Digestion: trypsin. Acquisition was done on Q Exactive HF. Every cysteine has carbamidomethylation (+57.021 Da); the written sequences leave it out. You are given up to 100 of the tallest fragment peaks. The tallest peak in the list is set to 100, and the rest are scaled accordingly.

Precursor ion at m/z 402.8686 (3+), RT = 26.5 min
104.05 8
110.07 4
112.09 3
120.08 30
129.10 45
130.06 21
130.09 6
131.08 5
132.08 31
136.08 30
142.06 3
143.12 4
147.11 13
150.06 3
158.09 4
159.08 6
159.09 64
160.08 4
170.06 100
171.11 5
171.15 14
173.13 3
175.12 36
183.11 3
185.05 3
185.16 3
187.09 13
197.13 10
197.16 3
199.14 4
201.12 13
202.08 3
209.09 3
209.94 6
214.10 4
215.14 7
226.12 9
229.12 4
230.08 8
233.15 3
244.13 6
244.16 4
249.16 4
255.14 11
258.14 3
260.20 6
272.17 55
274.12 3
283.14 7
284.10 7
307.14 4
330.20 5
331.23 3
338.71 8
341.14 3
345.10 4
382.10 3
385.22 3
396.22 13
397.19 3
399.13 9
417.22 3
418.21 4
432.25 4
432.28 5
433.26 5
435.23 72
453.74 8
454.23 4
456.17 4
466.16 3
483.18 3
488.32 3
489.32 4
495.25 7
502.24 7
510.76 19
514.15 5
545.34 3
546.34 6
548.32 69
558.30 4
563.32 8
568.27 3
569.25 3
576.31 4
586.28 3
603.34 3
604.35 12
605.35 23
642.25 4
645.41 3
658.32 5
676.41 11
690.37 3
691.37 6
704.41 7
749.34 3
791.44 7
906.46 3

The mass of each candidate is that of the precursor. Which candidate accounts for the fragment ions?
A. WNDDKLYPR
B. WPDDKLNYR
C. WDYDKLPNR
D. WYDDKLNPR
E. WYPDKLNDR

Answer: A
The counts of b and y ions that match are 11 for A, 2 for B, 2 for C, 3 for D and 2 for E.

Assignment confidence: 99%
Ions assigned: y3 435.23, y4 548.32, immonium W 159.09, y2 272.17, y1 175.12, immonium Y 136.08, y8(2+) 510.76, y6(2+) 396.22, y2-17 255.14, y5 676.41, b3-17 399.13, y5(2+) 338.71, y7(2+) 453.74, internal ND 230.08, y6 791.44, y8-17(2+) 502.24, b2-17 284.10, internal DK 244.13, b4-17 514.15, y5-17(2+) 330.20, y1-17 158.09, y3-17 418.21, internal NDD 345.10, b5-17 642.25, internal ND-28 202.08, y7 906.46, p-17(3+) 397.19, y3-18 417.22, immonium R-17 112.09